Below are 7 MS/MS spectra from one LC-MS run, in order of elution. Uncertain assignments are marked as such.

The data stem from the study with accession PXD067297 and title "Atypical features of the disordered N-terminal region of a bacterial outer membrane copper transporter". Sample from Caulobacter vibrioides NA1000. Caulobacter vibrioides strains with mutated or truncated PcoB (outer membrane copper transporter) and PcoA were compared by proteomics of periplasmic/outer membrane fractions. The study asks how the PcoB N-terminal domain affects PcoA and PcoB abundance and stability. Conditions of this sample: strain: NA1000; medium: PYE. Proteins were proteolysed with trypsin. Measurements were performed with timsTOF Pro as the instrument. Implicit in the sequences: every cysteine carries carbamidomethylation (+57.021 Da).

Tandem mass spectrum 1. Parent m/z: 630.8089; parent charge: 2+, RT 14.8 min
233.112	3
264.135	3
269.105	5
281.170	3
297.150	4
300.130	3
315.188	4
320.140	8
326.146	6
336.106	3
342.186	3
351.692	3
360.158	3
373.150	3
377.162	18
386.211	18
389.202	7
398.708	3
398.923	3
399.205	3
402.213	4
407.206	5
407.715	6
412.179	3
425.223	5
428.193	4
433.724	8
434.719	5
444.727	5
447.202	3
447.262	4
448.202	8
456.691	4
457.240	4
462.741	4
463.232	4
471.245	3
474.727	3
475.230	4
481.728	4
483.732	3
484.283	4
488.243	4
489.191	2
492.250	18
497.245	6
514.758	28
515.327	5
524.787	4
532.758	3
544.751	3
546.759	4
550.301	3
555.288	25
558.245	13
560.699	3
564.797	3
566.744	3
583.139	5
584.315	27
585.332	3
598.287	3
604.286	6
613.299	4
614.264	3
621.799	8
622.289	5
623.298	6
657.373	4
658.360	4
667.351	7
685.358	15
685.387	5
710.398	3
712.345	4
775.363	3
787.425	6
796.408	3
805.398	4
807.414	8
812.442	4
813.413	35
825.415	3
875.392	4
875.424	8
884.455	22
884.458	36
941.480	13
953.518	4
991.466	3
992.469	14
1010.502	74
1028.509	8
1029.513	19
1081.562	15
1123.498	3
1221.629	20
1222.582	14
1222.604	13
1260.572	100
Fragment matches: 233.112 = y2 +VD, 320.140 = y3 +S, 377.162 = y4 +G, 448.202 = y5 +A, 875.424 = y9, 386.211 = b3 +RQT, 584.315 = b5 +PT, 685.358 = b6 +T, 813.413 = b7 +Q, 884.458 = b8 +A, 941.480 = b9 +G, 471.245 = b9^2, 1028.509 = b10 +S, 514.758 = b10^2, 558.245 = y6-H2O, 667.351 = b6-H2O, 796.408 = b7-NH3, 398.708 = b7-NH3^2, 433.724 = b8-H2O^2, 1010.502 = b10-H2O, 555.288 = b11-H2O^2, 621.799 = precursor-H2O^2, 622.289 = precursor-NH3^2
Proposed peptide: RQTPTTQAGSVD
Est. probability: 99%

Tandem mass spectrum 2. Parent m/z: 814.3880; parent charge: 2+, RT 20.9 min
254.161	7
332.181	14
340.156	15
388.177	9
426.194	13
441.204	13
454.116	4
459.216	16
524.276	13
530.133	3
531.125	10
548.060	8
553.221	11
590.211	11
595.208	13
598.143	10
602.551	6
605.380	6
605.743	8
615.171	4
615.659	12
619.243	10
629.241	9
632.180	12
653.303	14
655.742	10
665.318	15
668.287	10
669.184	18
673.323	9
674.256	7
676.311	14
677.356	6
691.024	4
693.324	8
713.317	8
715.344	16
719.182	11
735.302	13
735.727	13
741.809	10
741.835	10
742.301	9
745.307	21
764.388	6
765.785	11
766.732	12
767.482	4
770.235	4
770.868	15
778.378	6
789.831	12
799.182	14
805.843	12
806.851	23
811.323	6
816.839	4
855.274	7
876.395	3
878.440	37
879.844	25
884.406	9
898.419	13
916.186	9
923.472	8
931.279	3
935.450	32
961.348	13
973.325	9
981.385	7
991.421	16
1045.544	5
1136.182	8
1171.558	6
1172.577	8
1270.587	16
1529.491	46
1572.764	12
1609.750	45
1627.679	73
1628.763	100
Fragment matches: 677.356 = y7, 764.388 = y8 +S, 878.440 = y9 +N, 935.450 = y10 +G, 1270.587 = y13 +TSF, 459.216 = b6, 693.324 = b8 +SF, 741.835 = y16-NH3^2, 340.156 = b5-H2O, 441.204 = b6-H2O, 991.421 = b12-NH3
Proposed peptide: AGASATSFGNSGSVSATR
Est. probability: 85%

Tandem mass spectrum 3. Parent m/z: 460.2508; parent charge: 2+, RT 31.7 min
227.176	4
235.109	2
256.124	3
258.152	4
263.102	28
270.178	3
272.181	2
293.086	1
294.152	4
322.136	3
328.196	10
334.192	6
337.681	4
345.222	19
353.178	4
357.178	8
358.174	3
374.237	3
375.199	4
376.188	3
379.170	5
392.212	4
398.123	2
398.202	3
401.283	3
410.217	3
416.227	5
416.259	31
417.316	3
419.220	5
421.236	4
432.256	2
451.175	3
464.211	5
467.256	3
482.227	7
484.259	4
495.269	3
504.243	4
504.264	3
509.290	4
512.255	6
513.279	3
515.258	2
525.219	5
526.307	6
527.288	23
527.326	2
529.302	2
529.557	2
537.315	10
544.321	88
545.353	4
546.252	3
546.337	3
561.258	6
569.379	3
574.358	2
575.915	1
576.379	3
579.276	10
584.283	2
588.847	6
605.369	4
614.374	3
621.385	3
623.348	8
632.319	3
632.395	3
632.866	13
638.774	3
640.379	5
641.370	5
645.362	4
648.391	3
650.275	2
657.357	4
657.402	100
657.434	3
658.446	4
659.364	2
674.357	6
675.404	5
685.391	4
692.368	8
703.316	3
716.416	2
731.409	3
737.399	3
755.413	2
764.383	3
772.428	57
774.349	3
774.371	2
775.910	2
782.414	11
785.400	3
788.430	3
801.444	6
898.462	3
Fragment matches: 345.222 = y3 +GLR, 416.259 = y4 +A, 544.321 = y5 +Q, 657.402 = y6 +L, 772.428 = y7 +D, 263.102 = b2 +FD, 376.188 = b3 +L, 504.243 = b4 +Q, 328.196 = y3-NH3, 527.288 = y5-NH3, 640.379 = y6-NH3, 358.174 = b3-H2O, 235.109 = a2, 357.178 = int(DLQ)
Proposed peptide: FDLQAGLR
Est. probability: 99%

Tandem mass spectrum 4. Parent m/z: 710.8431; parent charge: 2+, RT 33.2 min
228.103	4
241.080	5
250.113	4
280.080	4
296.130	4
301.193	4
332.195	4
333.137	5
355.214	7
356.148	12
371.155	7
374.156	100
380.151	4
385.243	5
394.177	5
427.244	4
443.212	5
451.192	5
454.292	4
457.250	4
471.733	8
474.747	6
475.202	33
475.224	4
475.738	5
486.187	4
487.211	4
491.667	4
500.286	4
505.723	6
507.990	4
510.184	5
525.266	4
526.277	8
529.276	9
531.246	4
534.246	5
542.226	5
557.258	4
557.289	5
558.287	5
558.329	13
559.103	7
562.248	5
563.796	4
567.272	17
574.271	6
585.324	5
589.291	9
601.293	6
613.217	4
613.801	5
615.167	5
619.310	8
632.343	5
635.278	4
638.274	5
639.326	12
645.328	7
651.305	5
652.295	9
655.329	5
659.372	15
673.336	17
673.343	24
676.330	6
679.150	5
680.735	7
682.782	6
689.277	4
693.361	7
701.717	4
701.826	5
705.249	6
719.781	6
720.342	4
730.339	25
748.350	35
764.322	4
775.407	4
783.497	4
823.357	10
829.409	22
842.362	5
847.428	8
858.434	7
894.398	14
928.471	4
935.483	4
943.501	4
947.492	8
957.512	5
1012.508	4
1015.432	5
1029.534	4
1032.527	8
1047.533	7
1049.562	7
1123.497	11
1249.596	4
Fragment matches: 374.156 = y3 +PEE, 475.202 = y4 +T, 574.271 = y5 +V, 673.343 = y6 +V, 935.483 = y8 +VY, 1032.527 = y9 +P, 748.350 = b7, 847.428 = b8 +V, 1047.533 = b10 +VT, 356.148 = y3-H2O, 655.329 = y6-H2O, 371.155 = b4-H2O, 567.272 = b6-H2O, 730.339 = b7-H2O, 829.409 = b8-H2O, 928.471 = b9-H2O, 1029.534 = b10-H2O, 558.329 = int(PVYVV), 659.372 = int(PVYVVT)
Proposed peptide: TASEPVYVVTPEE
Est. probability: 99%

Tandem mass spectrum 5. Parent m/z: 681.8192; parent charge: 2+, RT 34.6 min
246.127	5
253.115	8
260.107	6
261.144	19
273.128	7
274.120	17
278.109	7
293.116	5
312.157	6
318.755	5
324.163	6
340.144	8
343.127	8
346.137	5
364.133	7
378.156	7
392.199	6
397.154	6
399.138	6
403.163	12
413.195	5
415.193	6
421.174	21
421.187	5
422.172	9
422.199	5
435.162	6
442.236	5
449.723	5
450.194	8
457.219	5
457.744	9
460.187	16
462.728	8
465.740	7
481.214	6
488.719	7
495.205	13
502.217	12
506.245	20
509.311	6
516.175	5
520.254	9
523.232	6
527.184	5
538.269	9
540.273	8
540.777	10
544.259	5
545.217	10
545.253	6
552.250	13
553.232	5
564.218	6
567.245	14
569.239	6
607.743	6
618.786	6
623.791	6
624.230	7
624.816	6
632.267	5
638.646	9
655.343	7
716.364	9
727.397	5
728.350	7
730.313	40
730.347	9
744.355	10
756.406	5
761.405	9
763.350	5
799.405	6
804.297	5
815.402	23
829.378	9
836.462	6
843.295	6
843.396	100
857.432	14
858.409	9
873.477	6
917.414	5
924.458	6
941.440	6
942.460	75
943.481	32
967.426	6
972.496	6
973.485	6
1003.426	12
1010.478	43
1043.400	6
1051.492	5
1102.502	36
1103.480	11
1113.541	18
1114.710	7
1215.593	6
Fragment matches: 261.144 = y2 +LE, 421.174 = y3 +C, 520.254 = y4 +V, 567.245 = b5, 730.313 = b6 +Y, 843.396 = b7 +I, 422.199 = b7^2, 942.460 = b8 +V, 1102.502 = b9 +C, 1215.593 = b10 +L, 403.163 = y3-H2O, 413.195 = b7-H2O^2, 924.458 = b8-H2O, 462.728 = b8-H2O^2, 815.402 = a7
Proposed peptide: SVQHDYIVCLE
Est. probability: 99%

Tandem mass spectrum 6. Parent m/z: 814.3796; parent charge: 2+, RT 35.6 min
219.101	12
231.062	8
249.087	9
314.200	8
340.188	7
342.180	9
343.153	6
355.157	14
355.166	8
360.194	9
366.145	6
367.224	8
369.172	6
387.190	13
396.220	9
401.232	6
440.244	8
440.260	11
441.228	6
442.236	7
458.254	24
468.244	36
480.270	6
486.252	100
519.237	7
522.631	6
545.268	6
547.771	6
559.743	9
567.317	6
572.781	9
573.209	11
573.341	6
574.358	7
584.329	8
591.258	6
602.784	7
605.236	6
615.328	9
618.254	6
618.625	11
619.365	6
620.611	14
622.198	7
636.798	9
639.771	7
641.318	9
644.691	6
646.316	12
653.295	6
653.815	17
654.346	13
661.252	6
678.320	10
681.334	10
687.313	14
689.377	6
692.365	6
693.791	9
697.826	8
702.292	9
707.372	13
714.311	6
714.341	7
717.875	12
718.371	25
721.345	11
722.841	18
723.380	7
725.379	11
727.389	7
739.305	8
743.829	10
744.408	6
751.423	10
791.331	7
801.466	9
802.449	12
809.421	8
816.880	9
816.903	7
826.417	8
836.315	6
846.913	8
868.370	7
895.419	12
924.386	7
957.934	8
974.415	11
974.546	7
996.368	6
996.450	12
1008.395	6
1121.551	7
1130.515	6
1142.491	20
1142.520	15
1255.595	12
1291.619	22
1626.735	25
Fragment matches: 219.101 = y2 +AE, 974.415 = y9, 1142.491 = y11 +PA, 1255.595 = y12 +L, 486.252 = b5, 654.346 = b7 +PA, 725.379 = b8 +A, 826.417 = b9 +T, 591.258 = y6-CH4SO, 355.157 = b4-H2O, 468.244 = b5-H2O, 707.372 = b8-H2O, 387.190 = int(GDTL)
Proposed peptide: VGDTLPAATFM[Oxidation]TSTAE
Est. probability: 75%

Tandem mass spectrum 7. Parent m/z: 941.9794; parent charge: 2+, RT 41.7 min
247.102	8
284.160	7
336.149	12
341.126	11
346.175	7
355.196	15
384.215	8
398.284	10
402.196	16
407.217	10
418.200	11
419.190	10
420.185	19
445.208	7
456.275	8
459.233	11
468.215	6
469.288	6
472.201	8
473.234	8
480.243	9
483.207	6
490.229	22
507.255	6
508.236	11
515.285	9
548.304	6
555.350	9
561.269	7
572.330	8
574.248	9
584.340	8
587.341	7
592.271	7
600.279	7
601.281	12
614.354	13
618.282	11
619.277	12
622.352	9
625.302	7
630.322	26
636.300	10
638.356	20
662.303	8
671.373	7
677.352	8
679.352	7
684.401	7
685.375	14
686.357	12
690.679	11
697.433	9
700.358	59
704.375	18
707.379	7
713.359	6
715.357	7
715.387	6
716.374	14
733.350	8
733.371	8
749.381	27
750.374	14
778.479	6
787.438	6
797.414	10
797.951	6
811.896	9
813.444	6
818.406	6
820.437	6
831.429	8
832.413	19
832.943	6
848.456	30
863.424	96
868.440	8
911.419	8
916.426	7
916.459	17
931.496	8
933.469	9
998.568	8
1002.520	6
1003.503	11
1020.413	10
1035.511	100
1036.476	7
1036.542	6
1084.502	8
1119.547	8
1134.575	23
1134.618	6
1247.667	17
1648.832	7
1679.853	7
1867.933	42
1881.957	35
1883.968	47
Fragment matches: 700.358 = y7, 863.424 = y8 +Y, 1035.511 = y10 +TA, 1134.575 = y11 +V, 1247.667 = y12 +L, 1648.832 = y16, 336.149 = b3 +AYT, 508.236 = b5 +TA, 636.300 = b6 +Q, 749.381 = b7 +L, 848.456 = b8 +V, 1679.853 = b16, 916.459 = y9-H2O, 679.352 = y13-H2O^2, 715.357 = y14-NH3^2, 419.190 = b4-H2O, 490.229 = b5-H2O, 618.282 = b6-H2O, 619.277 = b6-NH3, 831.429 = b8-NH3, 931.496 = b9-H2O, 1002.520 = b10-H2O, 1003.503 = b10-NH3, 480.243 = a5, 933.469 = precursor-NH3^2, 402.196 = int(TTAQ)
Proposed peptide: AYTTAQLVTAYTN[Ammonia-loss]ANLGK
Est. probability: 35%
Could also be: AYTTAQLVTAYTNAN[Ammonia-loss]LGK [35%]
These differ only in where the modification sits.